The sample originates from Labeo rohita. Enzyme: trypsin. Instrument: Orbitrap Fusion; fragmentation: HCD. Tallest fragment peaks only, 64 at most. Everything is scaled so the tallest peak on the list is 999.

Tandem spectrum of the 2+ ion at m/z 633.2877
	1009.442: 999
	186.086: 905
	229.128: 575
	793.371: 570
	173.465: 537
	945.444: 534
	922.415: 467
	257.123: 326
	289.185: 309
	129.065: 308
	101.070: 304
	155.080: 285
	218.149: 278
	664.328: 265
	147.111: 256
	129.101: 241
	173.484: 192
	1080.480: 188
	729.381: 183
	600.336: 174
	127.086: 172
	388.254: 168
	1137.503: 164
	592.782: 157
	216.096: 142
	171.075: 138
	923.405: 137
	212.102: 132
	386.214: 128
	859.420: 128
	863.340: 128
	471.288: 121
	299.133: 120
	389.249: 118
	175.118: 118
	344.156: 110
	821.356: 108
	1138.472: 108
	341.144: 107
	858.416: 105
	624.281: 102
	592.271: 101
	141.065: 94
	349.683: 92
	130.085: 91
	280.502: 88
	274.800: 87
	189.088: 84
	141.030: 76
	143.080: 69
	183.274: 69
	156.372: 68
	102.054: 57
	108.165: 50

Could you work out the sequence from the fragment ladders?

Given a precursor m/z of 633.2877 and a charge of 2+, the neutral mass equals 1264.561 Da.

The y-ion series, read from the C-terminus, with a start of 19.018 (water plus a proton):
y1 147.111: +128.093 = K
y2 218.149: +71.038 = A
y3 289.185: +71.036 = A
y4 388.254: +99.069 = V
y6 664.328: +276.074 = perhaps E + M(+15.99) (order unknown)
y7 793.371: +129.043 = E
y8 922.415: +129.044 = E
y9 1009.442: +87.027 = S
y10 1080.480: +71.038 = A
y11 1137.503: +57.023 = G
MH+ minus the last y ion: 128.07 = perhaps Q, or A + G (order unknown)

The b ladder begins at 1.007 (a proton) and is read from the N-terminus:
b? 129.065: +128.058 = perhaps Q, or A + G (order unknown)
b? 186.086: +57.021 = G
b? 257.123: +71.037 = A
b? 344.156: +87.033 = S

Sequence with mass gaps: <gap 128.058>GASEE<gap 276.074>VAAK.

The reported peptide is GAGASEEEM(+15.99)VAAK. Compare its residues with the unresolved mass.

Gap 128.058 -> GA (128.059)
Gap 276.074 -> EM(+15.99) (276.078)
Its calculated mass is 1264.561 Da, and the precursor gives 1264.561.

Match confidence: firm, 99%
Fragment ions:
y9: 1009.442
b3: 186.086
a4: 229.128
y7: 793.371
y9-CH4SO: 945.444
y8: 922.415
b4: 257.123
y3: 289.185
b2: 129.065
a2: 101.070
y2: 218.149
y6: 664.328
y1: 147.111
y1-H2O: 129.101
y10: 1080.480
y4: 388.254
y11: 1137.503
int GAS: 216.096
y5-CH4SO: 471.288
b5: 344.156
y8-CH4SO: 858.416
precursor-H2O²⁺: 624.281
y1-NH3: 130.085
int AA: 143.080
E immonium: 102.054